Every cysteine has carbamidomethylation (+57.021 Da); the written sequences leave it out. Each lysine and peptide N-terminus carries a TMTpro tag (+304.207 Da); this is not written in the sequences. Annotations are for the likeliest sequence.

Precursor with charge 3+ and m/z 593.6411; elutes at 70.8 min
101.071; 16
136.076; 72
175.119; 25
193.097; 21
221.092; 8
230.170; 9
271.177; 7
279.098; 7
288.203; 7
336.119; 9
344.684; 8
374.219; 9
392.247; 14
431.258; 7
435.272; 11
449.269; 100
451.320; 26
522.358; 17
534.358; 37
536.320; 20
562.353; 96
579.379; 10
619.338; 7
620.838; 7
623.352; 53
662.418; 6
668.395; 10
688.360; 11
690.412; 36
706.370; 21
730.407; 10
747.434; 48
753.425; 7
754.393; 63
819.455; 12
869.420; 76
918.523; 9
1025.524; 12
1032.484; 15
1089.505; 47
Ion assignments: 175.119 = y1; 288.203 = y2; 435.272 = y3; 536.320 = y4; 623.352 = y5; 754.393 = y6; 869.420 = y7; 1032.484 = y8; 1089.505 = y9; 392.247 = b1; 449.269 = b2; 562.353 = b3; 690.412 = b4; 747.434 = b5; 1025.524 = b7; 271.177 = y2-17; 431.258 = b2-18; 730.407 = b5-17; 534.358 = a3; 662.418 = a4; 193.097 = internal-GY-28; 221.092 = internal-GY; 279.098 = internal-YD; 336.119 = internal-GYD; 101.071 = imm. Q; 136.076 = imm. Y
Leading candidate: SGLQGYDMSTFIR
Match confidence: 99%
Theoretical neutral mass: 1777.8994 Da | Error: +1.2 ppm | Intensity explained: 83% | Backbone bonds with an ion: 12 of 12 | Source protein: Phosphatidylinositol-binding clathrin assembly protein (Picalm, Q7M6Y3) | Precursor neutral mass: 1777.901 Da | Residues whose order the peaks leave open: none
Likely co-fragmented peptide: EANSIVITPGYGLCAAK [z=4] - 451.320 = y1; 522.358 = y2; 619.338 = b3; 706.370 = b4; 753.425 = y4; 819.455 = b5; 918.523 = b6

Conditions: The sample was prepared from Mus musculus. Sample details: material: heart. Protein digestion was performed with trypsin. MS/MS on Orbitrap Fusion Lumos, fragmentation by HCD.